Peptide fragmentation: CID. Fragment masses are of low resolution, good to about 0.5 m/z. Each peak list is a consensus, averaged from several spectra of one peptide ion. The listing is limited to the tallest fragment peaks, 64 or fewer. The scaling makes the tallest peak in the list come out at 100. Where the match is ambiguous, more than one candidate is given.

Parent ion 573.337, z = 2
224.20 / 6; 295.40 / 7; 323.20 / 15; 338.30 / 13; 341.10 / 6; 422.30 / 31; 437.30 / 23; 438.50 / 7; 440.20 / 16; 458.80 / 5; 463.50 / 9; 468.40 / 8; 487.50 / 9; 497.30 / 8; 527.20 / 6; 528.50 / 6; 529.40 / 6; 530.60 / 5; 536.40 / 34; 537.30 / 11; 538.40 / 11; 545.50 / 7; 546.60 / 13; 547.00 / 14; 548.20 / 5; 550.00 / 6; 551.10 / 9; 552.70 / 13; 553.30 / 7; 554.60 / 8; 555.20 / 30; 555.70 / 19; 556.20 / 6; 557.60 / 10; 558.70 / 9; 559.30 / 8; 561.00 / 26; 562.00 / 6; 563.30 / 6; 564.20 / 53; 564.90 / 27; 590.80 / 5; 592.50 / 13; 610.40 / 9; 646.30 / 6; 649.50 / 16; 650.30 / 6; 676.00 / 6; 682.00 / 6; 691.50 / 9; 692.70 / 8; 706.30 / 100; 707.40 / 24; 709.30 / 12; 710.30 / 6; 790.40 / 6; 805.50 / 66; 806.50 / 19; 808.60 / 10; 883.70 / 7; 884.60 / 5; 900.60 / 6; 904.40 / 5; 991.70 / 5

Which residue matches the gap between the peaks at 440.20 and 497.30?
The gap equals 57.10 and corresponds to glycine (G), which has a residue mass of 57.02.

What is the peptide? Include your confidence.
GPSVVGIVVYR (very strong, 99%)

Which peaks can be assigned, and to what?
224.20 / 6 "b3-H2O"; 295.40 / 7 "?"; 323.20 / 15 "b4-H2O"; 338.30 / 13 "y2"; 341.10 / 6 "b4"; 422.30 / 31 "b5-H2O"; 437.30 / 23 "y3"; 438.50 / 7 "?"; 440.20 / 16 "b5"; 458.80 / 5 "?"; 463.50 / 9 "?"; 468.40 / 8 "?"; 487.50 / 9 "y9-H2O++"; 497.30 / 8 "b6"; 527.20 / 6 "?"; 528.50 / 6 "?"; 529.40 / 6 "?"; 530.60 / 5 "?"; 536.40 / 34 "y4"; 537.30 / 11 "y4 isotope"; 538.40 / 11 "?"; 545.50 / 7 "?"; 546.60 / 13 "?"; 547.00 / 14 "?"; 548.20 / 5 "?"; 550.00 / 6 "?"; 551.10 / 9 "?"; 552.70 / 13 "?"; 553.30 / 7 "?"; 554.60 / 8 "?"; 555.20 / 30 "?"; 555.70 / 19 "?"; 556.20 / 6 "?"; 557.60 / 10 "?"; 558.70 / 9 "?"; 559.30 / 8 "?"; 561.00 / 26 "?"; 562.00 / 6 "?"; 563.30 / 6 "?"; 564.20 / 53 "precursor-H2O++"; 564.90 / 27 "?"; 590.80 / 5 "?"; 592.50 / 13 "b7-H2O"; 610.40 / 9 "b7"; 646.30 / 6 "?"; 649.50 / 16 "y5"; 650.30 / 6 "?"; 676.00 / 6 "?"; 682.00 / 6 "?"; 691.50 / 9 "b8-H2O"; 692.70 / 8 "?"; 706.30 / 100 "y6"; 707.40 / 24 "y6 isotope"; 709.30 / 12 "b8"; 710.30 / 6 "b8 isotope"; 790.40 / 6 "b9-H2O"; 805.50 / 66 "y7"; 806.50 / 19 "y7 isotope"; 808.60 / 10 "b9"; 883.70 / 7 "?"; 884.60 / 5 "?"; 900.60 / 6 "?"; 904.40 / 5 "?"; 991.70 / 5 "y9"

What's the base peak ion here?
m/z 706.30 = y6; the last 6 residues (GIVVYR), charge 1+.

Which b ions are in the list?
b4, b5, b6, b7, b8 and b9.

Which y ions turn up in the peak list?
y2, y3, y4, y5, y6, y7 and y9.